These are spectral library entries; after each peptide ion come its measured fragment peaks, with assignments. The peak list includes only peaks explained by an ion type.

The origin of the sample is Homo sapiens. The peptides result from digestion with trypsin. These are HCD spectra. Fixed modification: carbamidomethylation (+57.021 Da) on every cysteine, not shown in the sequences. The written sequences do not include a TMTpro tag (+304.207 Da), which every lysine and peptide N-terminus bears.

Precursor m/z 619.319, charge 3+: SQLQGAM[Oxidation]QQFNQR
[120.081,69] (immonium F)
[175.119,248] (y1)
[276.102,81] (int. M[Oxidation]Q)
[286.151,70] (y2-NH3)
[303.177,104] (y2)
[305.215,137] (intact tag)
[392.247,220] (b1)
[400.193,86] (y3-NH3)
[417.221,159] (y3)
[492.310,135] (a2)
[502.295,135] (b2-H2O)
[520.306,999] (b2)
[564.289,290] (y4)
[605.396,150] (a3)
[633.389,401] (b3)
[692.346,222] (y5)
[761.449,137] (b4)
[803.379,173] (y6-NH3)
[818.469,123] (b5)
[820.402,211] (y6)
[889.504,103] (b6)
[903.439,168] (y7-CH4SO)
[1031.499,215] (y9-CH4SO)
Confidence: 0.99

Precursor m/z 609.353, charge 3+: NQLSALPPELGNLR
[175.119,126] (y1)
[199.107,78] (int. PE-CO)
[227.102,117] (int. PE)
[305.214,61] (intact tag)
[324.155,66] (int. PPE)
[399.726,193] (y7++)
[419.258,291] (b1)
[448.252,252] (y8++)
[459.267,96] (y4)
[519.320,79] (a2)
[547.316,787] (b2)
[572.350,299] (y5)
[660.399,186] (b3)
[701.391,147] (y6)
[729.420,323] (b4-H2O)
[747.431,314] (b4)
[790.473,108] (a5)
[798.443,531] (y7)
[818.467,459] (b5)
[877.493,58] (y8-H2O)
[878.474,132] (y8-NH3)
[895.496,930] (y8)
[896.499,999] (y8 isotope)
[931.551,68] (b6)
[932.555,70] (b6 isotope)
Confidence: 0.99

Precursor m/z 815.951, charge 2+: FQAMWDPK
[120.081,108] (immonium F)
[159.091,75] (immonium W)
[305.215,256] (intact tag)
[424.289,83] (a1)
[451.322,341] (y1)
[452.285,189] (b1)
[548.374,999] (y2)
[552.347,44] (a2)
[580.343,182] (b2)
[623.383,55] (a3)
[651.381,204] (b3)
[663.400,96] (y3)
[754.426,65] (a4)
[782.421,193] (b4)
[849.475,53] (y4)
[1083.526,364] (b6)
Confidence: 0.99